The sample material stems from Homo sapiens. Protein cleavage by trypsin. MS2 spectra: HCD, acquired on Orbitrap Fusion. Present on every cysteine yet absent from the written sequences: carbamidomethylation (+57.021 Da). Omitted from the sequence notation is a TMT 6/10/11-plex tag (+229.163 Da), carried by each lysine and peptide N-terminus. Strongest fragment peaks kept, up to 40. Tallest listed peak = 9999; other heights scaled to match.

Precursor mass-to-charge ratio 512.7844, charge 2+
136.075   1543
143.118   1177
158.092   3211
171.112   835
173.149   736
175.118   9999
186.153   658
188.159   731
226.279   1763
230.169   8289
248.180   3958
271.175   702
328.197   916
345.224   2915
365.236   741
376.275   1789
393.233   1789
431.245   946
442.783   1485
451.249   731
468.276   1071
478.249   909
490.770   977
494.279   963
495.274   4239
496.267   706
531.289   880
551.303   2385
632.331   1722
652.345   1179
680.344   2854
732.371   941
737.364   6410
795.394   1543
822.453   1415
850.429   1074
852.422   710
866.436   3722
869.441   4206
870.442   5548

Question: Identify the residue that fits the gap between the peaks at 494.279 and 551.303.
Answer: Taking the difference yields 57.024, in agreement with glycine (G), residue mass 57.021.

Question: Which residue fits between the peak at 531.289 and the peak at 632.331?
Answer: The separation is 101.042, consistent with threonine (T) at residue mass 101.048.

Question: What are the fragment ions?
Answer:
- y1, 175.118
- y3, 345.224
- y5, 531.289
- y6, 632.331
- b1, 393.233
- b2, 494.279
- b3, 551.303
- b4, 680.344
- b5, 737.364
- y1-NH3, 158.092
- y2-NH3, 271.175
- y3-NH3, 328.197
- a1, 365.236
- a4, 652.345
- GL-CO internal, 143.118
- GL internal, 171.112
- Imm-Y, 136.075
- cleaved tag, 230.169

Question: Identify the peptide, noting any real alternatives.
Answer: YTGEGLR (0.99)